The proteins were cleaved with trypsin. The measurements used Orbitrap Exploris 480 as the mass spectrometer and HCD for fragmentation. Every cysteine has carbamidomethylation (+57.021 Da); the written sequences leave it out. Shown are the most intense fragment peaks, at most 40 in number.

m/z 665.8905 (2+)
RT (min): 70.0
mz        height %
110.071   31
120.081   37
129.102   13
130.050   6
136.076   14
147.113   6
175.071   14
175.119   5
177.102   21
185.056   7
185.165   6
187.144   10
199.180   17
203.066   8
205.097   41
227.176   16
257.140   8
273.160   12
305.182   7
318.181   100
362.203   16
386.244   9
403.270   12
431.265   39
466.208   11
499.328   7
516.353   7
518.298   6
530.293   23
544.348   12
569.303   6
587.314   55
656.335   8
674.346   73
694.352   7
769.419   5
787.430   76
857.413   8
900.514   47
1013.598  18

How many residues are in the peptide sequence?
It contains 14 residues.

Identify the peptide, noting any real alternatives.
GFLLIISGPAGTGK, high

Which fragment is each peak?
120.08 = imm F | 129.10 = y1-18 | 147.11 = y1 | 177.10 = a2 | 199.18 = int(LL-28) | 205.10 = b2 | 227.18 = int(LL) | 305.18 = y3 | 318.18 = b3 | 362.20 = y4 | 403.27 = a4 | 431.27 = b4 | 516.35 = a5 | 530.29 = y6 | 544.35 = b5 | 569.30 = y7-18 | 587.31 = y7 | 656.34 = y8-18 | 674.35 = y8 | 769.42 = y9-18 | 787.43 = y9 | 900.51 = y10 | 1013.60 = y11

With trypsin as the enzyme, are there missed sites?
None were missed.

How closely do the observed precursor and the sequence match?
Theoretical m/z = 665.8901, thus error = +0.6 ppm.

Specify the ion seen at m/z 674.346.
Assignment for m/z 674.346: y8, i.e. the last 8 residues (SGPAGTGK), charge 1+.

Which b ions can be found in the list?
b2, b3, b4 and b5.